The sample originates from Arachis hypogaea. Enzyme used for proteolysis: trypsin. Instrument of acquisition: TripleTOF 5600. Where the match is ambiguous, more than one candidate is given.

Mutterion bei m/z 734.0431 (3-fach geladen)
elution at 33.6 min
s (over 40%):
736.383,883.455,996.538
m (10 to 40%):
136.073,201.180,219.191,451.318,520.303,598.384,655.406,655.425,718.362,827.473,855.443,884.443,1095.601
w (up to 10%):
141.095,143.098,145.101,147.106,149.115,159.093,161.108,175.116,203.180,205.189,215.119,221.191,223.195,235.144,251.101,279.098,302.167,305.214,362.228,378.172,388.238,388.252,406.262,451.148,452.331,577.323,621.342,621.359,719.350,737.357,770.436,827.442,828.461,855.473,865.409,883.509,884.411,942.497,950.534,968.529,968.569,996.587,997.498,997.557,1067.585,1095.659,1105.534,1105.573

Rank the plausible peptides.
[iTRAQ8plex]-TNTDFLVYN[Deamidated]GDGFK[iTRAQ8plex]
Probability correct: 98%

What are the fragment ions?
- 451.32: y1
- 598.38: y2
- 655.41: y3
- 770.44: y4
- 827.44: y5
- 942.50: y6
- 1105.53: y7
- 406.26: b1
- 520.30: b2
- 621.36: b3
- 736.38: b4
- 883.46: b5
- 996.54: b6
- 1095.60: b7
- 718.36: b4-H2O
- 719.35: b4-NH3
- 251.10: int(YN[Deamidated]-CO)
- 279.10: int(YN[Deamidated])
- 451.15: int(YN[Deamidated]GD)
- 136.07: imm Y
- 305.21: cleaved tag